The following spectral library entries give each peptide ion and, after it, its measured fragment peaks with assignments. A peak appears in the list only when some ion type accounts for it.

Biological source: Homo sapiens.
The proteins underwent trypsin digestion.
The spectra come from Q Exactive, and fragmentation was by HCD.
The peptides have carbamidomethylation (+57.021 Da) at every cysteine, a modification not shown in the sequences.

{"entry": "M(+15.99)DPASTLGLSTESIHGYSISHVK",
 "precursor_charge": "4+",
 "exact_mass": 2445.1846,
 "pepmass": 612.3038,
 "mz": [102.06, 110.07, 129.10, 136.08, 141.10, 143.12, 147.11, 169.10, 171.08, 171.11, 187.14, 189.09, 197.13, 199.07, 201.12, 215.14, 238.12, 246.18, 256.13, 263.07, 383.24, 431.16, 470.27, 500.18, 514.27, 601.23, 614.33, 619.24, 678.85, 725.35, 729.38, 772.89, 789.35, 857.95, 890.48, 1027.54],
 "RelativeIntensity": [193, 999, 264, 414, 170, 630, 210, 192, 147, 257, 374, 189, 341, 261, 156, 865, 147, 235, 164, 353, 143, 499, 257, 135, 438, 500, 180, 286, 157, 123, 308, 798, 385, 313, 573, 441],
 "label": ["immonium E", "immonium H", "y1-H2O", "immonium Y", "int PA-CO", "int LG-CO", "y1", "int PA", "int ST-H2O", "int LG", "int TL-CO", "int ST", "int TL-H2O", "b2-CH4SO", "int LS", "int TL", "int PAS-H2O", "y2", "int PAS", "b2", "y3", "b4", "y4", "b5-H2O", "y9++", "b6-H2O", "y11++", "b6", "y12++", "b8-CH4SO", "y13++", "y14++", "b8", "y16++", "y8", "y9"]}
Certainty: 99%